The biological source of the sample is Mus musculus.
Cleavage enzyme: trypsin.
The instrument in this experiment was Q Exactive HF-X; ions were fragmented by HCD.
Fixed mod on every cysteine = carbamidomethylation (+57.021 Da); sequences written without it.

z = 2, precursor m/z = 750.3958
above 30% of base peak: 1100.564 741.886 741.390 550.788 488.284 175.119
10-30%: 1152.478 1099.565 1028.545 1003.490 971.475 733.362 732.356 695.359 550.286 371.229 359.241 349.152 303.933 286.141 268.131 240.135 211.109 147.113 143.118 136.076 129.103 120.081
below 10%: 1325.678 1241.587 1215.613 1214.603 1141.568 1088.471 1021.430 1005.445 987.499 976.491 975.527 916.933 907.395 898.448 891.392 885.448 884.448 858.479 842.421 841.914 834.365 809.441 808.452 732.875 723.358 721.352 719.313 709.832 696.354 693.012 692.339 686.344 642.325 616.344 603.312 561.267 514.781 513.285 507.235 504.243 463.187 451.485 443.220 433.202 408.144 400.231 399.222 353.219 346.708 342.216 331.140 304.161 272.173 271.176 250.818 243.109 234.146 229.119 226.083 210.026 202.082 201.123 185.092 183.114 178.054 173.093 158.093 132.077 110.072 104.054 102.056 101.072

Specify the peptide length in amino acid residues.
The peptide is 12 residues long.

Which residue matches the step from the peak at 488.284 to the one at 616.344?
Measured gap 128.060 versus residue mass 128.059: a match to glutamine (Q).

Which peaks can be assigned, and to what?
precursor-NH3++ = 741.886, y4 = 488.284, y1 = 175.119, precursor-H2O++ = 741.390, y3 = 359.241, y10 = 1215.613, a1 = 101.072, y8 = 987.499, y5 = 616.344, b9 = 1141.568, b11 = 1325.678, y3-NH3 = 342.216, immonium E = 102.056, b5 = 642.325, y7 = 858.479, b7 13C = 885.448, b7 = 884.448, b4 = 513.285, y1-NH3 = 158.093

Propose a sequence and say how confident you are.
QRVEELEQELAR
Chance of being right: 99%

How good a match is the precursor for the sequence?
Against the calculated m/z of 750.3943, the error is +2.1 ppm.

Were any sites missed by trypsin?
The sequence shows 1: after R2.